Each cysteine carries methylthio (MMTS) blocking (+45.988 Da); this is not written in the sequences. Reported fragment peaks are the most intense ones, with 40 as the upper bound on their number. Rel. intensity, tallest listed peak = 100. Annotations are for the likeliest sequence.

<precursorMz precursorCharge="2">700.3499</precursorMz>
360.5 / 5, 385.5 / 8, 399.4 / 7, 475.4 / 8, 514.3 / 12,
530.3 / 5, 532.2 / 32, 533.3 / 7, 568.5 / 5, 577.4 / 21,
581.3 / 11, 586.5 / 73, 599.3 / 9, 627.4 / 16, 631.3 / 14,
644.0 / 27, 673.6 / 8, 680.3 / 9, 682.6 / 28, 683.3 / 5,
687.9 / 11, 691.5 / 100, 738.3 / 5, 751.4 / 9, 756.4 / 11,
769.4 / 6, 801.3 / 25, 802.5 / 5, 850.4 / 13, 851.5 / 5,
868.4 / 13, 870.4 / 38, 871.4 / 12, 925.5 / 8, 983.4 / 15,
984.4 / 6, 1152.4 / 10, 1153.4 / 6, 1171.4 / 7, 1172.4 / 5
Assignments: y4 (514.3); y5 +L (627.4); y6 +E (756.4); y7 +N (870.4); y8 +L (983.4); y10 +ST (1171.4); y10(2+) (586.5); y11(2+) +D (644.0); b5 (530.3); b10 (1152.4); y6-H2O (738.3); b8-H2O (868.4); parent-H2O(2+) (691.5); y7 isotope (871.4); y8 isotope (984.4); y10 isotope (1172.4)
Putative IDs:
#1 IDSTLNELEHTK, probability 90%
Modified residues: none; Molecular formula: C59H98N16O23; Calculated mass: 1398.6991 Da; Error: -9.9 ppm; Share of listed intensity explained: 58%; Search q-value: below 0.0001; Precursor neutral mass: 1398.685 Da; Residues the ladder does not order: S3-T4, E9-H10, T11-K12

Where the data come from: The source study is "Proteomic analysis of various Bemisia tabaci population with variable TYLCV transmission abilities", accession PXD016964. The sample originates from Bemisia tabaci. Experimental condition: material: whole adult insects; medium: cotton seedlings. The digest was prepared with trypsin. Instrument = LTQ Orbitrap Velos. The fragment scans are low resolution (about ±0.5 m/z).